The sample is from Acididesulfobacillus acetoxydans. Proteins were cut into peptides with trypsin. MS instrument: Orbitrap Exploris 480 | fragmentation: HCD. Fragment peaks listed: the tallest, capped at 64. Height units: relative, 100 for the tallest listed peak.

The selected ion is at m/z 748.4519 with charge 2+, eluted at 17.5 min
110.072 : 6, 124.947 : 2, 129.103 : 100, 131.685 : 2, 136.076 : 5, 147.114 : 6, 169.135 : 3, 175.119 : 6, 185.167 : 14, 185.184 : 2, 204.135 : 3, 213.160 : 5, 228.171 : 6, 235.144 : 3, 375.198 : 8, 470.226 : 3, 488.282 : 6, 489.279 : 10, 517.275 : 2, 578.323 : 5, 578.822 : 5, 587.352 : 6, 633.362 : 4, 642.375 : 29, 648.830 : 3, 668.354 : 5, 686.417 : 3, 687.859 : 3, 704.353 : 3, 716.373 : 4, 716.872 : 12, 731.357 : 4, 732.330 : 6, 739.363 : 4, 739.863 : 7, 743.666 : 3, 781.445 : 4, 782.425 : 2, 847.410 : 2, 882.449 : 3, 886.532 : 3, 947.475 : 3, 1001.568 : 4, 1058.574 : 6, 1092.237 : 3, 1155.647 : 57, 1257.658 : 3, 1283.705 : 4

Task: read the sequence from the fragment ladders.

The precursor m/z of 748.4519 at charge 2+ translates to a neutral mass of 1494.889 Da.

We read the y series from the C-terminus, starting from water plus a proton (19.018):
y1 147.114: +128.096 = K
y2 204.135: +57.021 = G
y ion 375.198: +171.063 = a gap consistent with G + N
y ion 488.282: +113.084 = L/I
y ion 587.352: +99.070 = V
y ion 686.417: +99.065 = V
y ion 886.532: +200.115 = a gap consistent with L/I + S, or T + V
y ion 1001.568: +115.036 = D
y ion 1058.574: +57.006 = G
Beyond the last y ion, up to the whole peptide (MH+): 437.32 = a stretch that the mass alone does not identify

Reading, N- to C-terminus: [gap 437.32]GD[gap 200.115]VVL[gap 171.063]GK (unresolved stretches are given as masses). I and L are not distinguished.

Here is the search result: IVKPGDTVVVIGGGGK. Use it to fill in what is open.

- IVKP: calculated 437.300, observed 437.32
- TV: calculated 200.116, observed 200.115
- GGG: calculated 171.064, observed 171.063
Its calculated mass is 1494.877 Da, and the precursor gives 1494.889.

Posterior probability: 0.99
Assignments: y1 = 147.114, y2 = 204.135, y5 = 375.198, y6 = 488.282, y7 = 587.352, y8 = 686.417, y10 = 886.532, y11 = 1001.568, y12 = 1058.574, y13 = 1155.647, y13++ = 578.323, y14++ = 642.375, b2 = 213.160, y1-H2O = 129.103, y14-H2O++ = 633.362, a2 = 185.167, int(VK) = 228.171, int(PGDTV) = 470.226, y13++ iso1 = 578.822